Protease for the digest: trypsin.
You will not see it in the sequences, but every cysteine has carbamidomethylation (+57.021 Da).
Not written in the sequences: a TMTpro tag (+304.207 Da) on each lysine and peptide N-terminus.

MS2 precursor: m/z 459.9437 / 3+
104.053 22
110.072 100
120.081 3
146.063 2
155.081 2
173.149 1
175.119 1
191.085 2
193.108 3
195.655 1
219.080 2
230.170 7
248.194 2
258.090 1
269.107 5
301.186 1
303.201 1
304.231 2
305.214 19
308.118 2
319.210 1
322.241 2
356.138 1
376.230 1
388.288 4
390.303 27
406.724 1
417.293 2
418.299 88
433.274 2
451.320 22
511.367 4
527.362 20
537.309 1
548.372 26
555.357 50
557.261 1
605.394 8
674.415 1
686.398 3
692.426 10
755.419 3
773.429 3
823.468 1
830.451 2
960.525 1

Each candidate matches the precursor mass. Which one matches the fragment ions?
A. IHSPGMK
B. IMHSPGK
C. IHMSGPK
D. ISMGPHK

C (IHMSGPK).

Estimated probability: 0.99
Annotated peaks: [(104.053, "imm M"), (110.072, "imm H"), (155.081, "int(GP)"), (191.085, "int(MS-CO)"), (219.080, "int(MS)"), (269.107, "int(HM)"), (303.201, "y(3) 2+"), (305.214, "whole tag"), (356.138, "int(HMS)"), (390.303, "a(1)"), (406.724, "b(5)-H2O 2+"), (418.299, "b(1)"), (451.320, "y(1)"), (527.362, "a(2)"), (548.372, "y(2)"), (555.357, "b(2)"), (605.394, "y(3)"), (674.415, "y(4)-H2O"), (686.398, "b(3)"), (692.426, "y(4)"), (755.419, "b(4)-H2O"), (773.429, "b(4)"), (823.468, "y(5)"), (830.451, "b(5)"), (960.525, "y(6)")]